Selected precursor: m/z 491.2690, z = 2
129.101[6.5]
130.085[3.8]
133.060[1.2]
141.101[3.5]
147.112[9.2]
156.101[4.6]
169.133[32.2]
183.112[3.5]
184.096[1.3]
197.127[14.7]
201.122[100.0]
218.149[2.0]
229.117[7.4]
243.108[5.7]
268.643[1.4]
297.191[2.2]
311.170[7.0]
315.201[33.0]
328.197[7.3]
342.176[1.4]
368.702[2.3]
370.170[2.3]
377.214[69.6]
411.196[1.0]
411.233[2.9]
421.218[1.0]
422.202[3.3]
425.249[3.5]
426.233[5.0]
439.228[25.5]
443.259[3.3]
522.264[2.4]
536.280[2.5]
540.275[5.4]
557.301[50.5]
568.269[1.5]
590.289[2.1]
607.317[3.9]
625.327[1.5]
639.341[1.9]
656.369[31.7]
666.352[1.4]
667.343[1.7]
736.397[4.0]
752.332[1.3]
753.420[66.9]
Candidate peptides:
* DIPVNQPAK	0.99
Modified residues: none
Elemental formula: C43H72N12O14
Precursor error: -5.7 ppm
Cleavages seen: 7 of 8
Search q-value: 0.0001
From protein: DUF5615 domain-containing protein (Fjoh_4962, A5FA07)
Protein's organism: Flavobacterium johnsoniae
Measured neutral mass: 980.523 Da
Order not fixed by the main ion series: D1-I2
Peak labels: y1-H2O+ 129.101; y1-NH3+ 130.085; y1+ 147.112; internal-PV-CO 169.133; internal-PV 197.127; a2+ 201.122; y2+ 218.149; b2+ 229.117; internal-NQ 243.108; y3-H2O+ 297.191; internal-PVN 311.170; y3+ 315.201; internal-VNQ 342.176; y7-NH3++ 368.702; y7++ 377.214; internal-NQPA 411.196; y4-H2O+ 425.249; y4-NH3+ 426.233; internal-PVNQ 439.228; y4+ 443.259; internal-PVNQP 536.280; y5-NH3+ 540.275; y5+ 557.301; internal-PVNQPA 607.317; y6-NH3+ 639.341; y6+ 656.369; b6+ 667.343; y7-NH3+ 736.397; y7+ 753.420

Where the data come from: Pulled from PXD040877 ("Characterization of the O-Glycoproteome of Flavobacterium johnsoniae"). Species sampled: Flavobacterium johnsoniae UW101. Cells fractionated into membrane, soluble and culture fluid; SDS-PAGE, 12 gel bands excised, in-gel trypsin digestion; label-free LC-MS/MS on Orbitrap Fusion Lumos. Sample details: strain: UW101; material: soluble fraction; extract: SDS-PAGE gel bands, trypsin digest. Proteins were proteolysed with trypsin. Instrument used: Orbitrap Fusion Lumos.